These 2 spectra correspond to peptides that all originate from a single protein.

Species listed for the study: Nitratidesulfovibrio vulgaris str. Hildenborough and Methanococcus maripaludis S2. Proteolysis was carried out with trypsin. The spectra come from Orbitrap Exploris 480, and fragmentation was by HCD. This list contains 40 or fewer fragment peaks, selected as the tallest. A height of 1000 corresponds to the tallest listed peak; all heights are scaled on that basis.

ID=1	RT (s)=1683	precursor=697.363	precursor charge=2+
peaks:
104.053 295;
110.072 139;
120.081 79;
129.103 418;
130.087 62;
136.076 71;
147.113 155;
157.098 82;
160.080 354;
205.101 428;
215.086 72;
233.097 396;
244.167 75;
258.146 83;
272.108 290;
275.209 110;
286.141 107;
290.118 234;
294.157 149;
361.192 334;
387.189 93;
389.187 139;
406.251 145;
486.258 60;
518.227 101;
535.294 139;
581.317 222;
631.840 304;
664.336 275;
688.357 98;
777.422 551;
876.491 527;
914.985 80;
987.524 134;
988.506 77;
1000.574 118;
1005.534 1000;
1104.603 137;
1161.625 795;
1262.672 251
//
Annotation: 104.053: M immonium; 129.103: y1-H2O; 130.087: y1-NH3; 147.113: y1; 157.098: internal-GV; 205.101: a2; 215.086: b2-H2O; 233.097: b2; 258.146: internal-TGV; 272.108: b3-H2O; 275.209: y2; 286.141: internal-GVE; 290.118: b3; 361.192: a4; 387.189: internal-TGVE; 389.187: b4; 406.251: y3; 518.227: b5; 535.294: y4; 581.317: y10²⁺; 631.840: y11²⁺; 664.336: y5; 688.357: prec-H2O²⁺; 777.422: y6; 876.491: y7; 987.524: y8-H2O; 988.506: y8-NH3; 1005.534: y8; 1104.603: y9; 1161.625: y10; 1262.672: y11
Likeliest peptide: MTGVEVLEEMKK (confident)

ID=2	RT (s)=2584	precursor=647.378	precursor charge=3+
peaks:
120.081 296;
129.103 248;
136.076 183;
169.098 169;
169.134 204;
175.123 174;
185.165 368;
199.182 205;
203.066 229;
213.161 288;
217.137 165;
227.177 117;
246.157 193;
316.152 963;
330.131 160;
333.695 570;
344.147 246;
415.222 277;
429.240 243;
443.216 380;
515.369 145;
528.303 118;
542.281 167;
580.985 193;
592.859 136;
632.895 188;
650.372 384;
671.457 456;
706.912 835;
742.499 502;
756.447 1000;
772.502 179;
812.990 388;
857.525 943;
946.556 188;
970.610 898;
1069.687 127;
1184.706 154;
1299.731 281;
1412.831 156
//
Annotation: 175.123: y1; 185.165: internal-IV-CO; 199.182: internal-II-CO; 203.066: b2; 213.161: internal-IV; 227.177: internal-II; 316.152: b3; 330.131: internal-DDV; 344.147: internal-LDD; 429.240: b4; 443.216: internal-VLDD; 515.369: y4; 528.303: b5; 592.859: y11²⁺; 650.372: y12²⁺; 671.457: y6; 706.912: y13²⁺; 742.499: y7; 756.447: y14²⁺; 812.990: y15²⁺; 857.525: y8; 970.610: y9; 1069.687: y10; 1184.706: y11; 1299.731: y12; 1412.831: y13
Likeliest peptide: SDIIVLDDVIDAGVLVKR (confident)

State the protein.
Response regulator (DVU_0247, Q72FG6, Nitratidesulfovibrio vulgaris).

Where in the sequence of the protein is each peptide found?
SDIIVLDDVIDAGVLVKR (2-19), MTGVEVLEEMKK (58-69).

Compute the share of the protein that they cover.
Coverage: 30 of 119 residues, 25%.